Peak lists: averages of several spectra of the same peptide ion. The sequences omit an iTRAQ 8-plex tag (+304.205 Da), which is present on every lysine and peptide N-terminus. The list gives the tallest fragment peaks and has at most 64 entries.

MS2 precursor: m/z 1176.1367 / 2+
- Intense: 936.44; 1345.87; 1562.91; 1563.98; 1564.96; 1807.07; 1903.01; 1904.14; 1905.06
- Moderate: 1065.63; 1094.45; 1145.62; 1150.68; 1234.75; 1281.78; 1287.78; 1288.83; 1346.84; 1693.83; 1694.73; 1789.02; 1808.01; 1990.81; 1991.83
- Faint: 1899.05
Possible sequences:
- GSPNEFAGIGSTSALLWLAR | 90%
Molecular formula: C99[13C]7H167N28[15N]O31
Monoisotopic mass: 2350.2588 Da
Share of listed intensity explained: 65%
Organism: Arabidopsis thaliana
Residues the ladder does not order: G1-S2, P3-E5, A7-G8, I9-G10, S11-L15, W17-R20
Identified fragments: 936.44 -> b6; 1234.75 -> b10; 1287.78 -> y12; 1288.83 -> y12 M+1; 1562.91 -> y15; 1563.98 -> y15 M+1; 1693.83 -> b15; 1694.73 -> b15 M+1; 1789.02 -> b16-H2O or y17-NH3; 1807.07 -> b16; 1808.01 -> b16 M+1; 1903.01 -> y18; 1904.14 -> y18 M+1

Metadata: The biological material was derived from Arabidopsis thaliana. The fragmentation method was CID. MS2 resolution: low (0.5 m/z tolerance).